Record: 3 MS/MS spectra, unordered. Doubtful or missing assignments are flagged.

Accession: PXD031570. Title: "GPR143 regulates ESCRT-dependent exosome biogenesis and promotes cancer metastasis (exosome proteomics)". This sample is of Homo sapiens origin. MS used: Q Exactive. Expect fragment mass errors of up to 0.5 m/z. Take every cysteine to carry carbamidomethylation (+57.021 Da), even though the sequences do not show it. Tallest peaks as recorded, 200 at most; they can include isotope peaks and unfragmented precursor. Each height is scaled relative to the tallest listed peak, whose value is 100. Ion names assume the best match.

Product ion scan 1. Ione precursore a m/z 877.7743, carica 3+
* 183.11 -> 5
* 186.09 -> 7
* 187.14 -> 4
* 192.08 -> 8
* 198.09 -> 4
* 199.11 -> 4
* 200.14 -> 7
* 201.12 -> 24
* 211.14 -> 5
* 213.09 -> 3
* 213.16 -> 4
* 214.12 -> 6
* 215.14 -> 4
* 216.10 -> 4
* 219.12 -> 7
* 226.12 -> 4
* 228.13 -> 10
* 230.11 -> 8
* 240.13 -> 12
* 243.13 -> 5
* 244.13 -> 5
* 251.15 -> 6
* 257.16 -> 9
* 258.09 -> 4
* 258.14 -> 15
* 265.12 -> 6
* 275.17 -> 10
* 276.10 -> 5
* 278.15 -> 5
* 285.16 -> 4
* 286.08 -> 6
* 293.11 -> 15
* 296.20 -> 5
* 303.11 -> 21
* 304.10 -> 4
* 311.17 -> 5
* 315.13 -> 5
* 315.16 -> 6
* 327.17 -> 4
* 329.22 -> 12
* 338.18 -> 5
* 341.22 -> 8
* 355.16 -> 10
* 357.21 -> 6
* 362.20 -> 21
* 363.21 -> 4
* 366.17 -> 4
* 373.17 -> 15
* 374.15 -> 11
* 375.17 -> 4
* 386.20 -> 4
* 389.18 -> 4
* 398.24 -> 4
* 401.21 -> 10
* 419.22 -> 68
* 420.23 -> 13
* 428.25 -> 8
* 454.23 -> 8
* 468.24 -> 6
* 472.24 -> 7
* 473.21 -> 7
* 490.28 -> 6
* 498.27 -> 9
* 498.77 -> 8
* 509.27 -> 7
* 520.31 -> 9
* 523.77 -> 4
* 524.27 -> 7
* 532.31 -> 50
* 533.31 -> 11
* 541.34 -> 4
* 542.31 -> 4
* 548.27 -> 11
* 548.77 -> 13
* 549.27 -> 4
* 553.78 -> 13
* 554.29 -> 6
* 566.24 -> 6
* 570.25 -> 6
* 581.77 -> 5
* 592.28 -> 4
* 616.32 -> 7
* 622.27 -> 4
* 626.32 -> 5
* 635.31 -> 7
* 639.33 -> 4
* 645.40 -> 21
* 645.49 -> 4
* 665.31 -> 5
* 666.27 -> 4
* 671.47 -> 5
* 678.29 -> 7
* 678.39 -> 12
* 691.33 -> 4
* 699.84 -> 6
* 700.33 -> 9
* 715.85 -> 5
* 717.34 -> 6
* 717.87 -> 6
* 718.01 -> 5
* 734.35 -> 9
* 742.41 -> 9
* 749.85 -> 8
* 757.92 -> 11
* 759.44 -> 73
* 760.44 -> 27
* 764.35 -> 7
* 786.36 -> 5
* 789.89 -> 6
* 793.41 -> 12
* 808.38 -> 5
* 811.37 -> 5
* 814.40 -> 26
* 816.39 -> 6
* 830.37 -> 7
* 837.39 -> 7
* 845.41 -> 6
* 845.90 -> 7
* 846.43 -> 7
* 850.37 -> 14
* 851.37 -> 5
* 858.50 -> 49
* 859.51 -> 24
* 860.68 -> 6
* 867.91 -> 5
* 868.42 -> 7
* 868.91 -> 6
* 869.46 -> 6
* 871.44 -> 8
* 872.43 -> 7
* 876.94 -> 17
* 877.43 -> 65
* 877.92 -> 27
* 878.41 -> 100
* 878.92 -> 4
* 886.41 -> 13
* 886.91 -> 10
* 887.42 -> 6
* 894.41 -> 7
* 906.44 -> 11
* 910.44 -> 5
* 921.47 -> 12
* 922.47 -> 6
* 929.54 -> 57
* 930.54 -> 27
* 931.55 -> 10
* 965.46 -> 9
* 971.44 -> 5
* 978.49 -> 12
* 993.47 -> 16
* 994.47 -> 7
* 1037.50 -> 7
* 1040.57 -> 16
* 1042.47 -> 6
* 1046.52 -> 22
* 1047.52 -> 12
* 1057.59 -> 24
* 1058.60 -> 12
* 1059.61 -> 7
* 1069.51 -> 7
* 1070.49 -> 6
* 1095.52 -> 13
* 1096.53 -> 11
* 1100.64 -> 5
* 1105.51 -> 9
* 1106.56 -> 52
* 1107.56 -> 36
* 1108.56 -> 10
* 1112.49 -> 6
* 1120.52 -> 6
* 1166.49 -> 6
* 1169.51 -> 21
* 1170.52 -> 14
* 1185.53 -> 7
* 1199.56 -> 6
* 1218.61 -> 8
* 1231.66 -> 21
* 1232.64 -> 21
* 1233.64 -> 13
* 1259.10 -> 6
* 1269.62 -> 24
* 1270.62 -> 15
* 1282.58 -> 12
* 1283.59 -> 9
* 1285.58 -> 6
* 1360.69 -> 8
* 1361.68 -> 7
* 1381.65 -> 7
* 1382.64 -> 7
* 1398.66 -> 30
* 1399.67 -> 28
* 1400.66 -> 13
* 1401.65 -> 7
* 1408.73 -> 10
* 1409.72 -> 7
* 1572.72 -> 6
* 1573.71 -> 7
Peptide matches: no confident match

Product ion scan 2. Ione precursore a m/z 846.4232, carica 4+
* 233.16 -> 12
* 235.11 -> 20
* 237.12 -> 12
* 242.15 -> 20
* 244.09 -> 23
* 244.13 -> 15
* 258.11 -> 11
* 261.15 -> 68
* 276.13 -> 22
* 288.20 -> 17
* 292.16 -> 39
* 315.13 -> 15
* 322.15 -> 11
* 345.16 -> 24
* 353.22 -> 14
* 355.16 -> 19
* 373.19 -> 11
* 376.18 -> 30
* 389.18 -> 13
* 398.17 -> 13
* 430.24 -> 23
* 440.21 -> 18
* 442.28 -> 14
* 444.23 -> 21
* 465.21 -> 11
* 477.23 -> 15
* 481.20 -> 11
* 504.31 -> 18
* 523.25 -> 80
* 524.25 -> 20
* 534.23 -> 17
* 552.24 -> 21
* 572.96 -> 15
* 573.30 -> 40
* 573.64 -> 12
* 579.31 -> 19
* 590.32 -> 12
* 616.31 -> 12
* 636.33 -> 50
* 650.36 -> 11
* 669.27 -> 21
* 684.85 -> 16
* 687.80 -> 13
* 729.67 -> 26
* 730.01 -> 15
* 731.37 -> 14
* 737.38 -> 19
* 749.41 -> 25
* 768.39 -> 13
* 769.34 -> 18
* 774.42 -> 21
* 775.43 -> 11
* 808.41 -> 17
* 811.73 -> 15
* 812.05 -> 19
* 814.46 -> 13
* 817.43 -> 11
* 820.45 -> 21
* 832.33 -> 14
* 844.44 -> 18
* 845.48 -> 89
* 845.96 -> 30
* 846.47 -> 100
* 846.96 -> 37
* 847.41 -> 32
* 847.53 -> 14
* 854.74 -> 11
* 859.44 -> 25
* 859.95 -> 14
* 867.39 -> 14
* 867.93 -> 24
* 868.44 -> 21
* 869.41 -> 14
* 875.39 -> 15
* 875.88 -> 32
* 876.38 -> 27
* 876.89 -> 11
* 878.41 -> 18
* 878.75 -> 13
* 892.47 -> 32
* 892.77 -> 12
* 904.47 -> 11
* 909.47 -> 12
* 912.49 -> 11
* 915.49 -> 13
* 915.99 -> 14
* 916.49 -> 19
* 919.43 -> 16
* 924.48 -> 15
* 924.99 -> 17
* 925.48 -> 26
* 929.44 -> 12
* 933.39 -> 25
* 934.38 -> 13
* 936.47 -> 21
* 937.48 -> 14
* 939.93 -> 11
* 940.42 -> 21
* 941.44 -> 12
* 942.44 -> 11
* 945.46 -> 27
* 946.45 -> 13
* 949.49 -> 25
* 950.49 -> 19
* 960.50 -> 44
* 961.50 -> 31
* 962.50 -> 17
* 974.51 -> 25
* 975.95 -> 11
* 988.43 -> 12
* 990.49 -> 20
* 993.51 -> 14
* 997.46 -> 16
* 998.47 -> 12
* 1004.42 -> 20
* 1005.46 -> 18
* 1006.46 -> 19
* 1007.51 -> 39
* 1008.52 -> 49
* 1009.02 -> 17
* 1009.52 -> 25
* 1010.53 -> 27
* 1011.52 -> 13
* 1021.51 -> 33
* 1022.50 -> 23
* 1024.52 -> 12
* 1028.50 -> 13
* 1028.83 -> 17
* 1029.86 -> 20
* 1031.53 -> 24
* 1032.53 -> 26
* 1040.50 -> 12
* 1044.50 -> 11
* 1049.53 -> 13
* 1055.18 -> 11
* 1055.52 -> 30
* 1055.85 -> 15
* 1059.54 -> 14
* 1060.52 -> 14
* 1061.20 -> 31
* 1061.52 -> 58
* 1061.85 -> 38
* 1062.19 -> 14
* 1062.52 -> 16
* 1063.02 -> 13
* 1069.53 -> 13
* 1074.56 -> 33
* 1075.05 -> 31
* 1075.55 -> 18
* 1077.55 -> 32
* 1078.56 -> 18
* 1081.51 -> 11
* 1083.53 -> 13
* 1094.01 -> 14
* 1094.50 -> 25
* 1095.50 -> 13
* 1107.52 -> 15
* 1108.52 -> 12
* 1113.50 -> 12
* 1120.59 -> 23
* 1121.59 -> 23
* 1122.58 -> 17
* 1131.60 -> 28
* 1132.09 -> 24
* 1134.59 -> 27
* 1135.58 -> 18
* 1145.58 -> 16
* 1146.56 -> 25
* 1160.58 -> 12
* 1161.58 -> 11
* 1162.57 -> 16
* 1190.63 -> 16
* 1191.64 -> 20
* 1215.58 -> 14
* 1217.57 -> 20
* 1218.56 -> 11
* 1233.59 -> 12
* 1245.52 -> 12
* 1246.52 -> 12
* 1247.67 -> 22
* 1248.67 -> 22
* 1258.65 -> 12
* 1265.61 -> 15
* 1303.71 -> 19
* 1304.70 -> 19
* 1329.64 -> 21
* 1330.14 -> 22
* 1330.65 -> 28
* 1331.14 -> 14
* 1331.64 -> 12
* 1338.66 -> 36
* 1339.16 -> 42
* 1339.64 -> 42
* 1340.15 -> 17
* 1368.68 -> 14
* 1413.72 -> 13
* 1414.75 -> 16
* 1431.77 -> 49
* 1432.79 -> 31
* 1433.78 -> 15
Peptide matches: unidentified

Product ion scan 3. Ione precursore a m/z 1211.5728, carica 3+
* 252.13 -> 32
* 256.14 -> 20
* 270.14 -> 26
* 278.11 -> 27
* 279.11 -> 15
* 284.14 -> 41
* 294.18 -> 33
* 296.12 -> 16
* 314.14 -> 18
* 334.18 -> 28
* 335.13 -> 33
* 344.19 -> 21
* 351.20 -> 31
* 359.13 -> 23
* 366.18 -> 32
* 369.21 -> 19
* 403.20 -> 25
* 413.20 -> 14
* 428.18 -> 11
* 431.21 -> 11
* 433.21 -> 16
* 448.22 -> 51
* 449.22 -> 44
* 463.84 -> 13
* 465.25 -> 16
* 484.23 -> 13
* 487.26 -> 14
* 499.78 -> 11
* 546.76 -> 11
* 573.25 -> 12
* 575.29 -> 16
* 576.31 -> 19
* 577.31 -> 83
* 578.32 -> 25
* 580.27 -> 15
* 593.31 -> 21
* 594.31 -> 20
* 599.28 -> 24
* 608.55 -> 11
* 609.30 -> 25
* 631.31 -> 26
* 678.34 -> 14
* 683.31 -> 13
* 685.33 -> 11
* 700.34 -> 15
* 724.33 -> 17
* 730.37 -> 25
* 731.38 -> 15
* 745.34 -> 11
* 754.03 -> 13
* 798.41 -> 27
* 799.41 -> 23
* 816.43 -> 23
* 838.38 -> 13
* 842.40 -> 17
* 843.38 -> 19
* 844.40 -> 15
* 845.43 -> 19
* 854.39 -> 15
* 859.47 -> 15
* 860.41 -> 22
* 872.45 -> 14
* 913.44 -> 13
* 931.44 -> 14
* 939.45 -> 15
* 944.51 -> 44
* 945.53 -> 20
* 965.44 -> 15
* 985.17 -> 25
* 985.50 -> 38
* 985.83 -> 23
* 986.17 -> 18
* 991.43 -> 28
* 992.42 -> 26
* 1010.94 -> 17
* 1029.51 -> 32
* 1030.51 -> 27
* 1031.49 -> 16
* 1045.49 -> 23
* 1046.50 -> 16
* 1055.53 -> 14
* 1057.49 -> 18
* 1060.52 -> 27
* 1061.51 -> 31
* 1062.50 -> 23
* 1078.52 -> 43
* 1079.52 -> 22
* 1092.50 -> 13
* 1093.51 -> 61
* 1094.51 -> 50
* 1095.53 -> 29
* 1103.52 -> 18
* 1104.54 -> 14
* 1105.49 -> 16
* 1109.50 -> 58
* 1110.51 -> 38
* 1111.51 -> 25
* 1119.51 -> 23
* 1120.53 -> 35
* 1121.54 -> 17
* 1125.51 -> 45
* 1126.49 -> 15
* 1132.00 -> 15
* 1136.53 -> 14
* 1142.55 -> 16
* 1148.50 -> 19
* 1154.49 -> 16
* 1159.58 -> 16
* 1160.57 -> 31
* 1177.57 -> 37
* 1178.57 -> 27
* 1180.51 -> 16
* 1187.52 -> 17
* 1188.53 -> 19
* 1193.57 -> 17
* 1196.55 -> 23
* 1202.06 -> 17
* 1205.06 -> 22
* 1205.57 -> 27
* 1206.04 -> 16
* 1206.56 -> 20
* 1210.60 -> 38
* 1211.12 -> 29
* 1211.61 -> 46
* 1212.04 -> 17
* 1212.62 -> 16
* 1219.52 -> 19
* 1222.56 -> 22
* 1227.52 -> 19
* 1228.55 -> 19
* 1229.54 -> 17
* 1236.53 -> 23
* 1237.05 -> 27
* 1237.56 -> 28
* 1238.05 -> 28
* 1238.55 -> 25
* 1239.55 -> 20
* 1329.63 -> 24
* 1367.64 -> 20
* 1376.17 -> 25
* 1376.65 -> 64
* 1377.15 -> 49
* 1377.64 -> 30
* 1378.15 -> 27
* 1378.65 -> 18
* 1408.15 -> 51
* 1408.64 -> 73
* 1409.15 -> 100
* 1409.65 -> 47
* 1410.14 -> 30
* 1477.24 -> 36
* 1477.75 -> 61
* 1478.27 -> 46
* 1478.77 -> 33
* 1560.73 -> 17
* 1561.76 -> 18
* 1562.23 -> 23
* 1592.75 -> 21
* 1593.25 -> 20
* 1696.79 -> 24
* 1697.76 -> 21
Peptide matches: no reliable match